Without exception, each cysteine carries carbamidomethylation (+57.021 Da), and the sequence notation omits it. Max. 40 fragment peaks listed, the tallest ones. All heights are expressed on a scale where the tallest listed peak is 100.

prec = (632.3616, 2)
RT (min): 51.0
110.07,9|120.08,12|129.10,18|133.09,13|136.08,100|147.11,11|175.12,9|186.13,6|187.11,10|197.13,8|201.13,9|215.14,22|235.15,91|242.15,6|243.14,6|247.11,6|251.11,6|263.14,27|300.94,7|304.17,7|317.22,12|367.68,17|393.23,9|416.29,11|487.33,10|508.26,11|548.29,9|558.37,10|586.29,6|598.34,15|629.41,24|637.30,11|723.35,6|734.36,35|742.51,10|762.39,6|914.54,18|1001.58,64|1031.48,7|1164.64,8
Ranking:
  VYSGDIAAAVGLK (prob. 99%)
Modified residues: none | Molecular formula: C57H94N14O18 | Error: +17.1 ppm | Residues the ladder does not order: G4-I6, G11-L12
Labelled peaks: 129.10 y1-H2O; 136.08 imm. Y; 147.11 y1; 235.15 a2; 242.15 internal AAV; 251.11 internal YS; 263.14 b2; 317.22 y3; 416.29 y4; 487.33 y5; 558.37 y6; 629.41 y7; 914.54 y10; 1001.58 y11; 1164.64 y12

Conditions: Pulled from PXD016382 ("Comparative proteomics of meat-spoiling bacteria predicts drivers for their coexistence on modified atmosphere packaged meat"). Conditions of this sample: material: bacterial cells; medium: meat simulation medium; time: exponential growth phase. Digestion: trypsin. Spectra were recorded on Q Exactive HF-X using HCD fragmentation.